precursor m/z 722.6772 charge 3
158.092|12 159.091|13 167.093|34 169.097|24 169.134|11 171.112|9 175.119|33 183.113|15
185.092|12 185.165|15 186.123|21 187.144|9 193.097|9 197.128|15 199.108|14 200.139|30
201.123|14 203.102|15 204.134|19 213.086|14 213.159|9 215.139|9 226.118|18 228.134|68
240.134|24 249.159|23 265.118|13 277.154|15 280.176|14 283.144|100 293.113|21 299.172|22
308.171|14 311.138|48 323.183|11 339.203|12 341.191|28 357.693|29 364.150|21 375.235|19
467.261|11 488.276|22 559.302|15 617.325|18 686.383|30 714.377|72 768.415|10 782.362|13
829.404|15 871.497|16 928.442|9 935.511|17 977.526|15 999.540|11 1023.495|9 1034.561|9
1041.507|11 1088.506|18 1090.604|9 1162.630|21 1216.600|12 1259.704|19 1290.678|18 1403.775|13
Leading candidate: FYIYEAYKDEDAVAFHK(cam)
Reliability: 0.30
Alternatives: FYIYEAYKDEDAVAFH(cam)K (0.10); something else (0.60)
These differ only in where the modification sits.
Precursor neutral mass: 2165.010 Da
Peak identities, taking the likeliest candidate: 204.134: y1; 341.191: y2; 559.302: y4; 1088.506: y9; 1216.600: y10; 928.442: y15²⁺; 311.138: b2; 186.123: y1-H2O; 323.183: y2-H2O; 283.144: a2

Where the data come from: Sample origin: Escherichia coli. The protease here was trypsin. Spectra were recorded on Q Exactive using HCD fragmentation.